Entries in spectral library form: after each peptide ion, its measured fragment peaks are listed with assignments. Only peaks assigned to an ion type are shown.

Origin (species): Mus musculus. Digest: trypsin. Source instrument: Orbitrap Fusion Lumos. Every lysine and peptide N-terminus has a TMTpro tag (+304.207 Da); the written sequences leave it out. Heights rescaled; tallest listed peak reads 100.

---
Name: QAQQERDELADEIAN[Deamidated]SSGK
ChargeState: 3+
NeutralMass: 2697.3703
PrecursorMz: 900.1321
mass_to_charge: [245.08,305.21,405.28,433.27,451.32,504.31,508.34,572.29,595.37,632.37,682.41,760.43,779.42,797.43,889.47,951.48,981.56,1008.99,1110.59,1143.56,1160.60,1225.63,1261.64,1289.64,1402.72,1473.76,1571.77,1588.79,1689.84,1717.83,1830.92]
abundance: [5,21,6,26,17,12,25,4,28,18,100,12,4,53,11,8,9,17,13,5,23,5,7,22,7,9,7,74,9,57,17]
ann: ["DE internal","whole tag","a1","b1","y1","b2","y2","b7-NH3++","y3","b3","y4","b4","y5-H2O","y5","b5","b14++","y7","b15++","y8","b7-NH3","b7","y9","a8","b8","b9","b10","b11-NH3","b11","a12","b12","b13"]
ID confidence: very high

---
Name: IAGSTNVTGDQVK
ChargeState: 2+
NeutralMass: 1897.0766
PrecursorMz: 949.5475
mass_to_charge: [305.21,372.19,390.30,418.30,451.32,489.34,546.36,550.39,633.39,678.45,734.44,830.47,848.48,919.55,947.55,1048.59,1164.65,1220.64,1348.70]
abundance: [55,14,43,100,79,34,14,27,19,33,10,5,28,6,23,9,5,18,6]
ann: ["whole tag","NVTG internal","a1","b1","y1","b2","b3","y2","b4","y3","b5","b6-H2O","b6","a7","b7","b8","y8","b10","b11"]
ID confidence: very high